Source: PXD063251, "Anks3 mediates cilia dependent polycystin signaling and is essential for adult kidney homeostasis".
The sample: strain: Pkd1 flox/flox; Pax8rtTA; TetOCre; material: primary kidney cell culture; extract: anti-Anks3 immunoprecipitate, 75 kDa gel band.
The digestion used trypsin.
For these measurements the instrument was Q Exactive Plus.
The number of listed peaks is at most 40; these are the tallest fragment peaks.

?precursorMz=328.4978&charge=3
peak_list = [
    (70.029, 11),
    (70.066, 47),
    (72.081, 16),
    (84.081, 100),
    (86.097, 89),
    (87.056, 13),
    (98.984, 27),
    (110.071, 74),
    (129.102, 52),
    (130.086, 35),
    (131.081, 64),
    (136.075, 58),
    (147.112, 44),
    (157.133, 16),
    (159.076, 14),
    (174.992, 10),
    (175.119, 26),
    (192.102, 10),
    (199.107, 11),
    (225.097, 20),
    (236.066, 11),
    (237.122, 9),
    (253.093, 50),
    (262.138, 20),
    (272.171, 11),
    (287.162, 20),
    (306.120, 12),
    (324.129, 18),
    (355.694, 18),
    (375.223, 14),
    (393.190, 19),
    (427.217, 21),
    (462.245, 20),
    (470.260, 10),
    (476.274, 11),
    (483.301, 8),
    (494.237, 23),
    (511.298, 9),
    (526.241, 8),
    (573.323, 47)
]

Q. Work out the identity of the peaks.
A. imm(P) at 70.07 | imm(K-NH3) at 84.08 | imm(L/I) at 86.10 | imm(H) at 110.07 | y1-H2O at 129.10 | y1-NH3 at 130.09 | a2 at 131.08 | y1 at 147.11 | b2 at 159.08 | internal-PT at 199.11 | internal-DH-CO at 225.10 | internal-DH at 253.09 | y2 at 262.14 | y5++ at 287.16 | internal-ADH at 324.13 | y6++ at 355.69 | y3 at 375.22 | internal-PTLD at 427.22 | y4 at 476.27 | y5 at 573.32

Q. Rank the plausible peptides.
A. SADHPTLDK (confident, 99%)

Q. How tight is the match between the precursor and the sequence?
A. Error in ppm: -0.4 (calculated m/z 328.4979).

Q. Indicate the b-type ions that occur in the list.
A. b2.

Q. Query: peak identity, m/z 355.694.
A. m/z 355.694 corresponds to y6++, i.e. the last 6 residues (HPTLDK), charge 2+.

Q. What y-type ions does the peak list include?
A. y1, y2, y3, y4, y5 and y6.